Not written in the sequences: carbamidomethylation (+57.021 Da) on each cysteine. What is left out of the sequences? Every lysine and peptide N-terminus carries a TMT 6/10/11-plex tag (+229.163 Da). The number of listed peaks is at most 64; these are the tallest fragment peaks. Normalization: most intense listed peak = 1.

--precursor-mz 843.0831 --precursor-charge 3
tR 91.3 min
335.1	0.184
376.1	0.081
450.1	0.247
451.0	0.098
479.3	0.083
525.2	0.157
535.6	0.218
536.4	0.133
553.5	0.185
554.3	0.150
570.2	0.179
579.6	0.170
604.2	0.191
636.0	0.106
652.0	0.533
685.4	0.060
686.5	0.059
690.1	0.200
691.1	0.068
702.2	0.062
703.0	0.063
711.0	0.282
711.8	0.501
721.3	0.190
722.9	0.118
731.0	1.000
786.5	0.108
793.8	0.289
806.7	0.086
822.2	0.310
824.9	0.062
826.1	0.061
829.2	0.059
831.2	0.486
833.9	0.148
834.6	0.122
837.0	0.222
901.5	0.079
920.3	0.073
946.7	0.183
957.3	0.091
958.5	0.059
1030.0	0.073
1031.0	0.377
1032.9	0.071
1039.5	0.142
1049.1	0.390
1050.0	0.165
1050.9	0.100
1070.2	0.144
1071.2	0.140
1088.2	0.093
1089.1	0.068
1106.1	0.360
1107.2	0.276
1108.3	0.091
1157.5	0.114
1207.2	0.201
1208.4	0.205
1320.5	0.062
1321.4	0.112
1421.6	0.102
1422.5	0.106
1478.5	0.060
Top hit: AFLEPLGLSYTGPDNSSVDCR
Probability correct: 0.99
Other candidates: none in contention
Calculated monoisotopic mass: 2526.2263 Da
Error: +0.4 ppm
Matched intensity: 53%
Bonds covered: 10 of 20
Neutral mass: 2526.227 Da
Fragment annotation:
y3 450.1
y5 636.0
y6 722.9
y9 1049.1
y9²⁺ 525.2
y10 1106.1
y10²⁺ 553.5
y11 1207.2
y11²⁺ 604.2
y12²⁺ 685.4
b4 690.1
b7 957.3
b8 1070.2
b9 1157.5
b10 1320.5
b11 1421.6
b11²⁺ 711.8
b12 1478.5
b16²⁺ 946.7
b18²⁺ 1039.5
b10-H2O²⁺ 652.0
b11-H2O²⁺ 702.2
b12-H2O²⁺ 731.0
y3+i 451.0
b4+i 691.1
b7+i 958.5
y9+i 1050.0
y10+i 1107.2
b11+i 1422.5

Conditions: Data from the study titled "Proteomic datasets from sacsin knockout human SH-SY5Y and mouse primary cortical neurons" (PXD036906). The sample comes from Mus musculus. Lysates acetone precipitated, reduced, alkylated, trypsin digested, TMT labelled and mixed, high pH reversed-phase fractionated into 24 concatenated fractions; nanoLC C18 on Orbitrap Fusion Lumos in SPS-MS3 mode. Digestion of the proteins employed trypsin. Fragmentation mode: CID. Fragment tolerance: 0.5 m/z.